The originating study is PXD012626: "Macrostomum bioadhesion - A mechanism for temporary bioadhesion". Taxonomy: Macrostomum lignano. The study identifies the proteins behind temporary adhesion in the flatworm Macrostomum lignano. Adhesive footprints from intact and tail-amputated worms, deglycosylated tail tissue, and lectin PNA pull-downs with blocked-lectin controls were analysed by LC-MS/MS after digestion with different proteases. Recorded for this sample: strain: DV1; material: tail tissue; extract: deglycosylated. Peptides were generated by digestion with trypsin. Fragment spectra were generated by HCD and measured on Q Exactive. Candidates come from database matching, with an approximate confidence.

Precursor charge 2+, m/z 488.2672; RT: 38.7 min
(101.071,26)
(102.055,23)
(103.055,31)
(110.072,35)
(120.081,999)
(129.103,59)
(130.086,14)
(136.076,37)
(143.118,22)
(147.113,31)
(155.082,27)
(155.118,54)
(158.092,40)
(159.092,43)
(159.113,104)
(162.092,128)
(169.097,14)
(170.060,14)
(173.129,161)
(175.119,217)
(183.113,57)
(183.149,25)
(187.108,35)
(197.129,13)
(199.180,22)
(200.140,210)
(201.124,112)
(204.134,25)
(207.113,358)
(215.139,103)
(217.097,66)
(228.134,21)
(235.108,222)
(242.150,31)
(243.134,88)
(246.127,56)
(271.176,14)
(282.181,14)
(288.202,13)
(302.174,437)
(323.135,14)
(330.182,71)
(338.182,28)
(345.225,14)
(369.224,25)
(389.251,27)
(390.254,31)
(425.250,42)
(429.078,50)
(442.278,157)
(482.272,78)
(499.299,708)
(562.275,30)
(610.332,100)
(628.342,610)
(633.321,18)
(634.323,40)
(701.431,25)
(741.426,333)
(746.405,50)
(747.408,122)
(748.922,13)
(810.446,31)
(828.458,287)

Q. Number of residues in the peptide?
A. The peptide is 9 residues long.

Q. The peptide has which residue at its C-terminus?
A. Arginine (R).

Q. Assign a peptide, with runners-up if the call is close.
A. FSIEGPGLR, 99%

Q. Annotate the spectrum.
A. Imm-F at 120.081 | y5 at 499.299 | y6 at 628.342 | a2 at 207.113 | y7 at 741.426 | y8 at 828.458 | b2 at 235.108 | y1 at 175.119 | internal SI-28 at 173.129 | y4 at 442.278 | internal SI at 201.124 | internal IE-28 at 215.139 | y6-18 at 610.332 | internal IE at 243.134 | y5-17 at 482.272 | b3-18 at 330.182 | b2-18 at 217.097 | internal SI-18 at 183.113 | y4-17 at 425.250 | y1-17 at 158.092 | y8-18 at 810.446 | internal GP at 155.082 | Imm-E at 102.055 | y3 at 345.225 | y2-17 at 271.176 | y2 at 288.202

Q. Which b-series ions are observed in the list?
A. b2.

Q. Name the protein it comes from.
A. protein-glutamine gamma-glutamyltransferase (A0A1I8IV24), residues 1018 to 1026; number of other genes with the same peptide: 6.